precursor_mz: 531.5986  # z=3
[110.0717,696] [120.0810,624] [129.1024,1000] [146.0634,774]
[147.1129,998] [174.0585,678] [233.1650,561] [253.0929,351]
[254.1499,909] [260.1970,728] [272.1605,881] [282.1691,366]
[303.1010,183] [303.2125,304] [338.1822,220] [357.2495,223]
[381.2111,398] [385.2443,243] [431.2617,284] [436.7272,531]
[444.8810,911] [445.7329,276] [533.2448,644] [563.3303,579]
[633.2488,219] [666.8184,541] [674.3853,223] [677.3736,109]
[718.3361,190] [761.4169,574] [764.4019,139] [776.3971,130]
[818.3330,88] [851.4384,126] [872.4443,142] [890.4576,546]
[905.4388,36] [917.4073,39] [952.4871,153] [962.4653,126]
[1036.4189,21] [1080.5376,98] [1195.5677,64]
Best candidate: FIHDQTSSNPKYR
Certainty: firm, 99%
Precursor error: -0.2 ppm
Bonds covered: 9 of 12
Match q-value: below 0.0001
Source protein: Tricarboxylate transport protein, mitochondrial (Slc25a1, Q8JZU2)
Neutral mass: 1591.774 Da
Ion assignments:
  338.1822 y2
  563.3303 y4
  282.1691 y4++
  677.3736 y5
  764.4019 y6
  851.4384 y7
  952.4871 y8
  1080.5376 y9
  1195.5677 y10
  666.8184 y11++
  444.8810 y11+++
  233.1650 a2
  110.0717 imm(H)
  120.0810 imm(F)

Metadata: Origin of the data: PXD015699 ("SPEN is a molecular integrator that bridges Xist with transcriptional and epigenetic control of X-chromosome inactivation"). The sample comes from Mus musculus. The enzyme used for digestion was trypsin. MS2 spectra: HCD, acquired on Q Exactive HF-X.